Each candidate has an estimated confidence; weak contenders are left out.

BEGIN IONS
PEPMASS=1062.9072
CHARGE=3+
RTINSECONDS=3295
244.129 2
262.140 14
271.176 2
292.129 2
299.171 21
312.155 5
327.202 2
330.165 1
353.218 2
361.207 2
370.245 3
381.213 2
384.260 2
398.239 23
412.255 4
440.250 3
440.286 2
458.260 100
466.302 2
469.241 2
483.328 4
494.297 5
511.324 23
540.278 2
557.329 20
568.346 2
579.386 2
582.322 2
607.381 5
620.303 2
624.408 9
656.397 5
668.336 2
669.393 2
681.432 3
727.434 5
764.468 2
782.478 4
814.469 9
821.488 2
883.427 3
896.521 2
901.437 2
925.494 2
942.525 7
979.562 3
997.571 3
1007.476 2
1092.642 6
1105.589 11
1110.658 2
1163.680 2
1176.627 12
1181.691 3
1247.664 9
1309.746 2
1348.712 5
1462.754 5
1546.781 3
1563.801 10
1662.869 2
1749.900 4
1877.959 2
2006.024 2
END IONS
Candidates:
- ANIVIIGTGGTIAGAGASVTNTAAYQSAVVPVDK (prob. 0.99)
Elemental formula: C139H232N38O47; Matched intensity: 92%; Bond coverage: 27 of 33; Protein's organism: Cupriavidus necator; Precursor neutral mass: 3185.700 Da; Stretches of unproven order: A1-I3, G14-A15, G16-A17, D33-K34
Annotation:
244.129  y2-H2O
262.140  y2
271.176  a3
292.129  internal YQ
299.171  b3
312.155  internal PVD
327.202  internal NIV
361.207  y3
370.245  a4
381.213  b4-NH3
398.239  b4
440.250  y4-H2O
440.286  internal NIVI
458.260  y4
483.328  a5
494.297  b5-NH3
511.324  b5
557.329  y5
607.381  b6-NH3
624.408  b6
656.397  y6
681.432  b7
727.434  y7
764.468  b8-H2O
782.478  b8
814.469  y8
821.488  b9-H2O
896.521  b10
925.494  y9-NH3
942.525  y9
979.562  b11-H2O
997.571  b11
1092.642  b12-H2O
1105.589  y10
1110.658  b12
1163.680  b13-H2O
1176.627  y11
1181.691  b13
1247.664  y12
1309.746  b15
1348.712  y13
1462.754  y14
1546.781  y15-NH3
1563.801  y15
1662.869  y16
1749.900  y17
1877.959  y19
2006.024  y21

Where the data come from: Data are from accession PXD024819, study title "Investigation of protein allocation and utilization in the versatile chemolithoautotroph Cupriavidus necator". Species sampled: Cupriavidus necator H16. The sample: strain: H16 (DSM 428); genome: GCA_000009285.2; material: whole cells; setting: chemostat steady state; medium: minimal medium, ammonium limitation (fructose carbon source); dilution rate: 0.20 per hour. Protein digestion was performed with trypsin. Which instrument and fragmentation? Q Exactive HF and HCD.